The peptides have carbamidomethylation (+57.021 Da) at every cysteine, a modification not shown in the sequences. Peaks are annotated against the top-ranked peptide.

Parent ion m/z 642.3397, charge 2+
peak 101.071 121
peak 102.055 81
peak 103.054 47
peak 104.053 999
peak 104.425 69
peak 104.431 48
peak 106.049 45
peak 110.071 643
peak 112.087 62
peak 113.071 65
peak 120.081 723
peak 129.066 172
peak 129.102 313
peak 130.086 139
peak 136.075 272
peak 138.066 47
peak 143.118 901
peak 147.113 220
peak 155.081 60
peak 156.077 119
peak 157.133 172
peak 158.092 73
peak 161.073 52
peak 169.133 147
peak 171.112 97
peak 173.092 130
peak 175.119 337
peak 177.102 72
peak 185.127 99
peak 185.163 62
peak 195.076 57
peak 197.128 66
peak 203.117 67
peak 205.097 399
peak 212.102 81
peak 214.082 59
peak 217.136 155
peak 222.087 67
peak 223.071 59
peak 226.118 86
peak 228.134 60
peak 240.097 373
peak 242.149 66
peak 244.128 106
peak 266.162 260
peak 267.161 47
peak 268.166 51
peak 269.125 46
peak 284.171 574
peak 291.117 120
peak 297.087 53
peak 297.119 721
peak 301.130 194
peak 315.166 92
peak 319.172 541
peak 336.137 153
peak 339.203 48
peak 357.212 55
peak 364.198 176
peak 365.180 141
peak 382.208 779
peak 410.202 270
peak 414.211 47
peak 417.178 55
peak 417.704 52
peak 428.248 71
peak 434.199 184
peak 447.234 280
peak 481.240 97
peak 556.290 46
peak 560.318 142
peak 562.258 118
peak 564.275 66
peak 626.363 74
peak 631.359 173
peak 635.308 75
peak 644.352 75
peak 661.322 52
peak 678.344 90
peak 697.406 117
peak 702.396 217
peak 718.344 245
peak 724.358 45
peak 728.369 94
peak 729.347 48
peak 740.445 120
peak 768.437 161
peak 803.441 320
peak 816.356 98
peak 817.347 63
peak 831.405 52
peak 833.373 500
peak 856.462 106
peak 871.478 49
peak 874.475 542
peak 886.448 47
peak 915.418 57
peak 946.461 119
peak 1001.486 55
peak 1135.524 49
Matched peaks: [(147.113, "y1 +K"), (284.171, "y2 +H"), (447.234, "y3 +Y"), (560.318, "y4 +L"), (631.359, "y5 +A"), (702.396, "y6 +A"), (803.441, "y7 +T"), (874.475, "y8 +A"), (240.097, "b2 +[Gln->pyro-Glu]-QQ"), (297.119, "b3 +G"), (410.202, "b4 +I"), (481.240, "b5 +A"), (724.358, "b8 +TAA"), (129.102, "y1-H2O"), (130.086, "y1-NH3"), (266.162, "y2-H2O"), (856.462, "y8-H2O"), (222.087, "b2-H2O"), (223.071, "b2-NH3"), (564.275, "b6-H2O"), (635.308, "b7-H2O"), (212.102, "a2"), (269.125, "a3"), (382.208, "a4"), (226.118, "int. ATA-H2O"), (242.149, "int. GIA"), (244.128, "int. ATA"), (315.166, "int. ATAA"), (357.212, "int. IATA"), (414.211, "int. LYH"), (101.071, "immonium Q"), (110.071, "immonium H"), (136.075, "immonium Y")]
Putative peptide: [Gln->pyro-Glu]-QQGIATAALYHK (firm)
Modified residues: cyclisation to pyroglutamate on the N-terminus; Formula: C58H90N16O17; Mass error: -1.7 ppm; Backbone bonds with an ion: 10 of 11; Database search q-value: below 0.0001; Protein match: Phosphoribosylglycinamide formyltransferase (purN, A0ABR4RC61); Taxon: Bordetella bronchiseptica; Measured neutral mass: 1282.665 Da; Order not fixed by the main ion series: Q1-Q2

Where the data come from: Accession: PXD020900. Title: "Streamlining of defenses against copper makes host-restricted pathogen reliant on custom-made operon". Sampled organism(s): Bordetella bronchiseptica. Digestion: trypsin. Acquired on Q Exactive.